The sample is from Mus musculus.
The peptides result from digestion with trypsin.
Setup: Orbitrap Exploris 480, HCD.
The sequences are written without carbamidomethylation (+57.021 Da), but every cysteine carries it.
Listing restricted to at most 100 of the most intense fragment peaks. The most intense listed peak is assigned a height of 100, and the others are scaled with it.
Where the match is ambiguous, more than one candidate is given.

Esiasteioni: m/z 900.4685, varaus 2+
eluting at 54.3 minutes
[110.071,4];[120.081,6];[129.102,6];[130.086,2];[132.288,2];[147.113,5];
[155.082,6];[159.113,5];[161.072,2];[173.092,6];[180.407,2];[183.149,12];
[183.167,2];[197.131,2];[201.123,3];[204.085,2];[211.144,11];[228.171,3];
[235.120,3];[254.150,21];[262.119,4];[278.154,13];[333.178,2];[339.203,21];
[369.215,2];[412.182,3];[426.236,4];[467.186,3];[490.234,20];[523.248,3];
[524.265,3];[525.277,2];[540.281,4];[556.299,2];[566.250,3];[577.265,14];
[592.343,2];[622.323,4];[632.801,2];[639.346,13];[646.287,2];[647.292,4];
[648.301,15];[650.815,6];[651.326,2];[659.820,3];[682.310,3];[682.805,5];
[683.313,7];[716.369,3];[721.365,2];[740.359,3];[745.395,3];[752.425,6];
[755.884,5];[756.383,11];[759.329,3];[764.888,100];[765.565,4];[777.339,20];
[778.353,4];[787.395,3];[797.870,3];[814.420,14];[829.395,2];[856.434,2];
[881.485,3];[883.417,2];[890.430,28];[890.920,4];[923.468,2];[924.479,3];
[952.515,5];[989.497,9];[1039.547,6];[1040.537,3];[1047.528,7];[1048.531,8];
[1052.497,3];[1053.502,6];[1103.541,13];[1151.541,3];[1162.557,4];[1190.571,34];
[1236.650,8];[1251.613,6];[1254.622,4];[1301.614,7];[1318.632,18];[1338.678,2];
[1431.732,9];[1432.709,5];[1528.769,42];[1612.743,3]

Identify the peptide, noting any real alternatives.
ATVPLQSNVIEASPDMK (prob. 99%)

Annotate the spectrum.
147.113 → y1
278.154 → y2
490.234 → y4
577.265 → y5
648.301 → y6
777.339 → y7
890.430 → y8
989.497 → y9
1103.541 → y10
1190.571 → y11
1318.632 → y12
659.820 → y12^2
1528.769 → y14
764.888 → y14^2
814.420 → y15^2
173.092 → b2
369.215 → b4
129.102 → y1-18
130.086 → y1-17
759.329 → y7-18
1301.614 → y12-17
650.815 → y12-18^2
755.884 → y14-18^2
856.434 → y16-17^2
155.082 → b2-18
254.150 → b3-18
592.343 → b6-18
183.149 → int PL-28
197.131 → int VP
201.123 → int TV
211.144 → int PL
339.203 → int PLQ
426.236 → int PLQS
540.281 → int PLQSN
639.346 → int PLQSNV